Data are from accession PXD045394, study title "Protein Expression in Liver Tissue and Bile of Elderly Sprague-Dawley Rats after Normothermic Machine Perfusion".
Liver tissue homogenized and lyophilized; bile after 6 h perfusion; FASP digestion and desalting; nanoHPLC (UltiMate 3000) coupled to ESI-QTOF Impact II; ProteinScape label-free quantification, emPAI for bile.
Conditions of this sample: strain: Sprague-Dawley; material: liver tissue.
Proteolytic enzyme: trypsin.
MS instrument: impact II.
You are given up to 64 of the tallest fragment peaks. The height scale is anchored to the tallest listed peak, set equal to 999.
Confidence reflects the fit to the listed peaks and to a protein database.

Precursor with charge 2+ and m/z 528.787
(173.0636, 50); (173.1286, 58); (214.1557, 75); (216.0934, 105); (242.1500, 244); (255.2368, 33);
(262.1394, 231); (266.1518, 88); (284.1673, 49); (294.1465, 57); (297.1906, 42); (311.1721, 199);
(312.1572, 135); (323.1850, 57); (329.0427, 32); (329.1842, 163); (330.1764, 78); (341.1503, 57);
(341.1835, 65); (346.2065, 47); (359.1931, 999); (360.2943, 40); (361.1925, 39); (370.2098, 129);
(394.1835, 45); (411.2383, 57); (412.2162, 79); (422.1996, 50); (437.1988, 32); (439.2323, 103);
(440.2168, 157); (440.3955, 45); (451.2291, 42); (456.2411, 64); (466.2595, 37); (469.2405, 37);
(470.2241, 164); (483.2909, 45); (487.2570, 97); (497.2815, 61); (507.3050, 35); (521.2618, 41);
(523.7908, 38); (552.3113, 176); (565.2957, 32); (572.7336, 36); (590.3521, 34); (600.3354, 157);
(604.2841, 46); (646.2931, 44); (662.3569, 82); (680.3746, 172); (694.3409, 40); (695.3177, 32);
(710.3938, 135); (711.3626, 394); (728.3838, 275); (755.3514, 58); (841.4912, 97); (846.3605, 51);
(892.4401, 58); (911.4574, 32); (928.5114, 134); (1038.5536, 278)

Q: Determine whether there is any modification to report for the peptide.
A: No modification to report.

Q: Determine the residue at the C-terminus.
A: It is lysine (K).

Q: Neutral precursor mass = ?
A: With 1.00728 as the proton mass, (m/z − 1.00728) × 2 = 1055.559 Da.

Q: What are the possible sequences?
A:
#1 QSLQLQPDK (confident)

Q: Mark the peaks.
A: 214.1557 -> LQ-28 internal; 242.1500 -> LQ internal; 262.1394 -> y2; 311.1721 -> b3-18; 312.1572 -> b3-17; 329.1842 -> b3; 341.1835 -> y3-18; 359.1931 -> y3; 370.2098 -> QLQ internal; 439.2323 -> b4-18; 440.2168 -> b4-17; 456.2411 -> y8-17(2+); 469.2405 -> y4-18; 470.2241 -> y4-17; 483.2909 -> LQLQ internal; 487.2570 -> y4; 552.3113 -> b5-18; 600.3354 -> y5; 680.3746 -> b6-18; 710.3938 -> y6-18; 711.3626 -> y6-17; 728.3838 -> y6; 841.4912 -> y7; 892.4401 -> b8-18; 928.5114 -> y8

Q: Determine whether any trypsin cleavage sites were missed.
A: None.